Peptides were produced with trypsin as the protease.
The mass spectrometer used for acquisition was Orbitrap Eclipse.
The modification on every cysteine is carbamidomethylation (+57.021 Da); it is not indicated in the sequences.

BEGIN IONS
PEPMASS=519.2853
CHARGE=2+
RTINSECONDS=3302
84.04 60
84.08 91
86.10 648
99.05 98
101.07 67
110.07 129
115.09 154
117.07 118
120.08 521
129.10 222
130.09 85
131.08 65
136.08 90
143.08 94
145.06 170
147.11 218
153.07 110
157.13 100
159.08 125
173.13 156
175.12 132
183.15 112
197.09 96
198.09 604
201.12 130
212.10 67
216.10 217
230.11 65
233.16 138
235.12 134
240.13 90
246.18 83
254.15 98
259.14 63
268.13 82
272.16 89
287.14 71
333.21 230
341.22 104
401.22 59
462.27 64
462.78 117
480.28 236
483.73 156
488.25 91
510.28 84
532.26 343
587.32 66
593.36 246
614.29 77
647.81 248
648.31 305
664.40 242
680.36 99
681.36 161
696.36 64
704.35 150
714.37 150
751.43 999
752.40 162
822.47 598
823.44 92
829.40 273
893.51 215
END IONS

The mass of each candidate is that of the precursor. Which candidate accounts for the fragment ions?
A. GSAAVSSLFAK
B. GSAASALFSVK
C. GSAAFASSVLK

The answer is B, GSAASALFSVK.

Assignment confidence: 99%
What each peak is: 84.08 -> immonium K-NH3 | 86.10 -> immonium L/I | 115.09 -> internal AA-CO | 117.07 -> a2 | 120.08 -> immonium F | 129.10 -> y1-H2O | 130.09 -> y1-NH3 | 131.08 -> internal SA-CO | 143.08 -> internal AA | 145.06 -> b2 | 147.11 -> y1 | 159.08 -> internal SA | 198.09 -> b3-H2O | 212.10 -> internal SAA-H2O | 216.10 -> b3 | 230.11 -> internal SAA | 246.18 -> y2 | 254.15 -> internal SAL-H2O | 259.14 -> a4 | 272.16 -> internal SAL | 287.14 -> b4 | 333.21 -> y3 | 462.27 -> y4-H2O | 480.28 -> y4 | 510.28 -> precursor-H2O++ | 593.36 -> y5 | 664.40 -> y6 | 751.43 -> y7 | 822.47 -> y8 | 893.51 -> y9